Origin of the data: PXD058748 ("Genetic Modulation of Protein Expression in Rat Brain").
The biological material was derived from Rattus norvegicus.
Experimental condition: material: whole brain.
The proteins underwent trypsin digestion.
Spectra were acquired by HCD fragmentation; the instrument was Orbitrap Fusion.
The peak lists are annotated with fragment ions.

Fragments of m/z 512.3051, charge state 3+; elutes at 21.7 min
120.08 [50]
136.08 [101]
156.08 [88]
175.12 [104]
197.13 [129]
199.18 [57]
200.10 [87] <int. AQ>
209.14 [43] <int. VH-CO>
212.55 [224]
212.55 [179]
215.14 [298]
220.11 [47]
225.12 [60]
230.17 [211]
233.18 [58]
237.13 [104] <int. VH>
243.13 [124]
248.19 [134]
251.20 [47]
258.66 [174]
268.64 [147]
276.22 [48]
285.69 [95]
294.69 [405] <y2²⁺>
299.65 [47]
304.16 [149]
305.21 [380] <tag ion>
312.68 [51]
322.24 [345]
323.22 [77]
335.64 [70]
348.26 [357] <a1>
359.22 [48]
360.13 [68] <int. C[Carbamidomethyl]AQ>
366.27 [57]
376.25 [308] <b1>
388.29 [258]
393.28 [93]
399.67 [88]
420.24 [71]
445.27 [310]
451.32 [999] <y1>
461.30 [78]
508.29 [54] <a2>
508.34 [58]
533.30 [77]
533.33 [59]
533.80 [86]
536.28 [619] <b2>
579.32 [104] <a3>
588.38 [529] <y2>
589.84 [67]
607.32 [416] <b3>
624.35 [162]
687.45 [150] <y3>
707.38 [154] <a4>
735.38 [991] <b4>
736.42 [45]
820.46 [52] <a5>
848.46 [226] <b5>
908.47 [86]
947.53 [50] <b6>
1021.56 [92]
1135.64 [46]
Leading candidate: [TMTpro]-AC[Carbamidomethyl]AQIVHK[TMTpro]
Confidence: very high, 99%
PTMs: a TMTpro tag on the N-terminus, carbamidomethylation on C2 and a TMTpro tag on K8; Formula: C55[13C]14H117N15[15N]4O17S; Error: -0.8 ppm; Matched intensity: 55%; Cleavages seen: 7 of 7; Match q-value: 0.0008; Taxon: Rattus norvegicus; Order not shown by the fragments: none